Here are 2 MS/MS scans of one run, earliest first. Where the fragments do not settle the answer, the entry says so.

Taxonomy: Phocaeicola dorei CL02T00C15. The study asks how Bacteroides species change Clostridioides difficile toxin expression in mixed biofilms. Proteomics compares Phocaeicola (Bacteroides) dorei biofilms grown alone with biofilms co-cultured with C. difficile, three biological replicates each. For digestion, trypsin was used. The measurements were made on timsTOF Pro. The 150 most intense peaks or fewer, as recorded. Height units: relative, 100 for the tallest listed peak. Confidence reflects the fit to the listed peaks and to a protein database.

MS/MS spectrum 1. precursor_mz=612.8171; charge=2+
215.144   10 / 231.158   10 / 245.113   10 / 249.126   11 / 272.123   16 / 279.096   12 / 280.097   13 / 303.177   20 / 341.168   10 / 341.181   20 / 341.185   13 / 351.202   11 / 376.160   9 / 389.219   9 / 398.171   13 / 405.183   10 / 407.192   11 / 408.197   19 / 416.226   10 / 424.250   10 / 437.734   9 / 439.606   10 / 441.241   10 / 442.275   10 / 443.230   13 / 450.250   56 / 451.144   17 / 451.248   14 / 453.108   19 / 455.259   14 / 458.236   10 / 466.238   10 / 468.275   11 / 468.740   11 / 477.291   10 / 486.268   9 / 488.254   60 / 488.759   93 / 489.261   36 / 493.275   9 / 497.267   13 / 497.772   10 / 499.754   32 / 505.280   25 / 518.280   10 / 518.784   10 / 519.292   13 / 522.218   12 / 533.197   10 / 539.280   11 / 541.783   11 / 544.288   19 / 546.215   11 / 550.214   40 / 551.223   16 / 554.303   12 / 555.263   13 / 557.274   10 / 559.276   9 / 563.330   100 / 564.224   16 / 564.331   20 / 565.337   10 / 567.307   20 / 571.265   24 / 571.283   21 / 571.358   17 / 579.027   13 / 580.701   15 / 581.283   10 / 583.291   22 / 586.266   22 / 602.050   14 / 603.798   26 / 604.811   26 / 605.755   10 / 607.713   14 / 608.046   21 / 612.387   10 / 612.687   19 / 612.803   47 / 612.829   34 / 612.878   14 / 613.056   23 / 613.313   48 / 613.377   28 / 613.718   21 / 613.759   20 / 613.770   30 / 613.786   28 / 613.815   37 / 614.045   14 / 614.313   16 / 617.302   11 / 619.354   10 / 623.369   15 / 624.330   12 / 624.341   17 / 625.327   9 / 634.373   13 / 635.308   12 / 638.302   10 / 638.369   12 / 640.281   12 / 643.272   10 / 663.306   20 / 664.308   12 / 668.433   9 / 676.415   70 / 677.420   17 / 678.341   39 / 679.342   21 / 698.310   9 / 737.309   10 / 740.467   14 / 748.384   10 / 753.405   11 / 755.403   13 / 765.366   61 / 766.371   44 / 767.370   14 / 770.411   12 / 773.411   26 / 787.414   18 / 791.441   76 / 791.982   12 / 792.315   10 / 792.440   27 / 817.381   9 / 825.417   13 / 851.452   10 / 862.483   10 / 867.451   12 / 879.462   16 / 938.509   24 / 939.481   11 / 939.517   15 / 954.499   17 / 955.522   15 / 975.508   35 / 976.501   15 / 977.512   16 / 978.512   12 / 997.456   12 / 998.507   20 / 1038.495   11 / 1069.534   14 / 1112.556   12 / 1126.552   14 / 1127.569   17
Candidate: FTPISPWGYR isolated at M+1 (prob. 0.65)
Assigned peaks:
m/z 488.76: y8^2 iso1
m/z 765.37: y6
m/z 488.25: y8^2
m/z 766.37: y6 iso1
m/z 678.34: y5
m/z 489.26: y8^2 iso2
m/z 975.51: y8
m/z 603.80: parent-17^2
m/z 679.34: y5 iso1
m/z 767.37: y6 iso2
m/z 249.13: b2
m/z 581.28: y4

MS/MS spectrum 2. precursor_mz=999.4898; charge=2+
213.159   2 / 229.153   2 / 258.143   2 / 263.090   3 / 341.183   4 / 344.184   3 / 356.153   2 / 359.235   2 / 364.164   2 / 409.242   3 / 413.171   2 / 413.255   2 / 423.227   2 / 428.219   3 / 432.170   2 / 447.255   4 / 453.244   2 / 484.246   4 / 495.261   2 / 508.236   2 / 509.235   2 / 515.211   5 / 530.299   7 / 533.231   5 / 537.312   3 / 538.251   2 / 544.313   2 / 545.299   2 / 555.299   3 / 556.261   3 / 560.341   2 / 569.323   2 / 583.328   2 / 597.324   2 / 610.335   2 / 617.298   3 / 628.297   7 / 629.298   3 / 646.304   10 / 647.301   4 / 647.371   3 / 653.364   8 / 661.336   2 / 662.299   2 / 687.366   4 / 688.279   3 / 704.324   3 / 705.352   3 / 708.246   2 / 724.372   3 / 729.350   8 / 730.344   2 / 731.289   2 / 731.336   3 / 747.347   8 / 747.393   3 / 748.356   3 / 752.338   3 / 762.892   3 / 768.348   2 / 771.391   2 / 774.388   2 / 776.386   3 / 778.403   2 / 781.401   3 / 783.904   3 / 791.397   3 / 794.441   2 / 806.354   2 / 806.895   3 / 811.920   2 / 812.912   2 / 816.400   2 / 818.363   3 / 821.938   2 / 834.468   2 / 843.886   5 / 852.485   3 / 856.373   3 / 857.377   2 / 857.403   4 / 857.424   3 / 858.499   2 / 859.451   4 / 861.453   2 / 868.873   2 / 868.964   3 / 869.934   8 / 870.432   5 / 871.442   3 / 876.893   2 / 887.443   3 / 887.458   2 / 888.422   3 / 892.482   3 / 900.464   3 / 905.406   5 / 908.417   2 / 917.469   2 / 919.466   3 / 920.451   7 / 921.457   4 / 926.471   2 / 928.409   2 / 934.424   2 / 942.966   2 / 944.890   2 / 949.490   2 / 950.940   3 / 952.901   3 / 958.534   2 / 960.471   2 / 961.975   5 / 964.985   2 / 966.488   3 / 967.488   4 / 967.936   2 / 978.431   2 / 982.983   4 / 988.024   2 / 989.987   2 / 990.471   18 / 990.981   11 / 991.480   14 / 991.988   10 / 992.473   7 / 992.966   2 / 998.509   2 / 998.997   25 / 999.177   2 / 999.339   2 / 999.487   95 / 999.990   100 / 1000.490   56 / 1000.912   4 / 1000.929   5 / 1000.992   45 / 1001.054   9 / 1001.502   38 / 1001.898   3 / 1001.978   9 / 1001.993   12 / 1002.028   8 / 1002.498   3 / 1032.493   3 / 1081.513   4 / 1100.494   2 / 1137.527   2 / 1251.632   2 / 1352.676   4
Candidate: GTTN(+0.98)GTITGLDGDFSLSNVK (prob. 0.50) / GTTN(+0.98)GTITGIDGDFSLSNVK (prob. 0.50)
Assigned peaks (top candidate):
m/z 999.99: parent^2 iso1
m/z 999.49: parent^2
m/z 1000.49: parent^2 iso2
m/z 1000.99: parent^2 iso3
m/z 990.47: parent-18^2
m/z 646.30: b7
m/z 729.35: b8-18
m/z 869.93: y17^2
m/z 747.35: b8
m/z 628.30: b7-18
m/z 920.45: y18^2
m/z 870.43: y17^2 iso1
m/z 515.21: b6-18
m/z 961.98: y19-18^2
m/z 1081.51: y10
m/z 447.26: y4
m/z 1352.68: y13
m/z 647.30: b7 iso1
m/z 783.90: y15^2
m/z 1032.49: b11
m/z 748.36: b8 iso1
m/z 966.49: y9
m/z 617.30: y12-18^2
m/z 647.37: y6
m/z 724.37: y14-18^2
m/z 629.30: b7-18 iso1
m/z 1251.63: y12
m/z 560.34: y5
m/z 917.47: b10
m/z 229.15: y2-17
m/z 432.17: b5
m/z 794.44: y7